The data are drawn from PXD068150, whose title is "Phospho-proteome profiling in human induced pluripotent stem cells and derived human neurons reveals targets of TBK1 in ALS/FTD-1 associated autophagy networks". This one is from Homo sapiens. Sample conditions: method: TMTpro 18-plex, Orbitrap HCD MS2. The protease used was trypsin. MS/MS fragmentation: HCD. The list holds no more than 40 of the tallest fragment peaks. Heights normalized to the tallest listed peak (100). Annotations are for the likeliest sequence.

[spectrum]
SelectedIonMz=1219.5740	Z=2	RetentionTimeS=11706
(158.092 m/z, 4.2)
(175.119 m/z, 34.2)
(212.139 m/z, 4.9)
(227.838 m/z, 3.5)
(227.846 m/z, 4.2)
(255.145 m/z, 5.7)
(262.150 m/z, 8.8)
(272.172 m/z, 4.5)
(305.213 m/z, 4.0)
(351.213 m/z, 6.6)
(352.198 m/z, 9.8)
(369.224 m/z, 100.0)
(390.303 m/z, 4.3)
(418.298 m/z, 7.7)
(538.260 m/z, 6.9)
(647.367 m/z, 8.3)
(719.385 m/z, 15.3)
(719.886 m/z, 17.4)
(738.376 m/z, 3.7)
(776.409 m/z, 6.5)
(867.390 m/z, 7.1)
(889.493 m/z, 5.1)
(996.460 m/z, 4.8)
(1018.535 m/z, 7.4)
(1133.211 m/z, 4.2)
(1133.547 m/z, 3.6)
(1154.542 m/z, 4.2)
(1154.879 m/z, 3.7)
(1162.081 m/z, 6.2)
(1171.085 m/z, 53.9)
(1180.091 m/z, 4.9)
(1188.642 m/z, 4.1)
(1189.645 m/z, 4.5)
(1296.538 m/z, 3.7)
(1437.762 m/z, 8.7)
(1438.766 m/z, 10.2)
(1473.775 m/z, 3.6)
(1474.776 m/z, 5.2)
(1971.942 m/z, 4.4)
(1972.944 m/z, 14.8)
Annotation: y1 +R = 175.12; y2 +P = 272.17; y3 +P = 369.22; b1 +[TMTpro]-I = 418.30; b3 +ND = 647.37; b4 +E = 776.41; b5 +L = 889.49; b6 +E = 1018.54; b8 +GL = 1188.64; b11 +GLD = 1473.78; y1-NH3 = 158.09; y2-NH3 = 255.15; y3-H2O = 351.21; y3-NH3 = 352.20; y9-H3PO4 = 867.39; b17-H3PO4 = 1971.94; a1 = 390.30; whole tag = 305.21; b8 iso1 = 1189.65; b11 iso1 = 1474.78
Interpretation: [TMTpro]-INDELEGLGLDAGS[Phospho]EGDPPR
Confidence in the match: 0.99
Other contenders: n/a
Theoretical neutral mass: 2437.1335 Da | Precursor error: -0.0 ppm | Explained intensity: 56% | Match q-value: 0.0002 | Protein match: BEN domain-containing protein 3 (BEND3, Q5T5X7) | Position in protein: 476-495 | Organism: Homo sapiens